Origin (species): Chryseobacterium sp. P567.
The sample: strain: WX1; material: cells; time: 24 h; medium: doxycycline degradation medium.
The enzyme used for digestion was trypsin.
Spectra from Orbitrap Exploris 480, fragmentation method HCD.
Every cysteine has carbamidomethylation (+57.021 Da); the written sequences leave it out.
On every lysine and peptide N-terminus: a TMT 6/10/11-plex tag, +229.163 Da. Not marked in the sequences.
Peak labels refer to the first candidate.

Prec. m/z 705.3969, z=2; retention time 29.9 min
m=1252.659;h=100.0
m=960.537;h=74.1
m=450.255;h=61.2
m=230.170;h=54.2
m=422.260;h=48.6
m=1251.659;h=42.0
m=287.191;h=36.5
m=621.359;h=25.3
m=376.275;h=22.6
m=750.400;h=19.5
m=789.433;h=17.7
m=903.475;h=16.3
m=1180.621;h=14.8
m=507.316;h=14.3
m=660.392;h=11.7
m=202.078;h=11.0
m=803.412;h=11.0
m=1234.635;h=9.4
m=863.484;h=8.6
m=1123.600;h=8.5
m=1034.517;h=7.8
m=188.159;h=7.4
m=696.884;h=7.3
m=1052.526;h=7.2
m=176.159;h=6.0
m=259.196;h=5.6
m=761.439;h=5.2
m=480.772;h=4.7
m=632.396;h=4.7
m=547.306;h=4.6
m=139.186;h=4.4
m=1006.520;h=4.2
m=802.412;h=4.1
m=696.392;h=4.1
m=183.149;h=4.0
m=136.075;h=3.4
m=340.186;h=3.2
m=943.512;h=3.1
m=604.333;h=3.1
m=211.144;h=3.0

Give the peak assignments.
376.275 = y(1) +K; 507.316 = y(2) +M; 621.359 = y(3) +N; 750.400 = y(4) +E; 863.484 = y(5) +L; 960.537 = y(6) +P; 480.772 = y(6) 2+; 1123.600 = y(7) +Y; 287.191 = b(1) +G; 450.255 = b(2) +Y; 547.306 = b(3) +P; 660.392 = b(4) +L; 789.433 = b(5) +E; 903.475 = b(6) +N; 1034.517 = b(7) +M; 604.333 = y(3)-NH3; 943.512 = y(6)-NH3; 259.196 = a(1); 422.260 = a(2); 632.396 = a(4); 761.439 = a(5); 1006.520 = a(7); 696.392 = precursor-H2O 2+; 696.884 = precursor-NH3 2+; 183.149 = internal PL-CO; 211.144 = internal PL; 340.186 = internal PLE; 136.075 = imm(Y); 230.170 = intact tag

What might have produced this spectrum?
GYPLENMK
Confidence in the match: 0.99

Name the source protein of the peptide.
Elongation factor G (fusA, A0A411DPR5, Chryseobacterium indologenes), residues 605 to 612.

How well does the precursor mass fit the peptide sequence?
Calculation gives m/z 705.3968, hence an error of +0.2 ppm.

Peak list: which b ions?
b1, b2, b3, b4, b5, b6 and b7.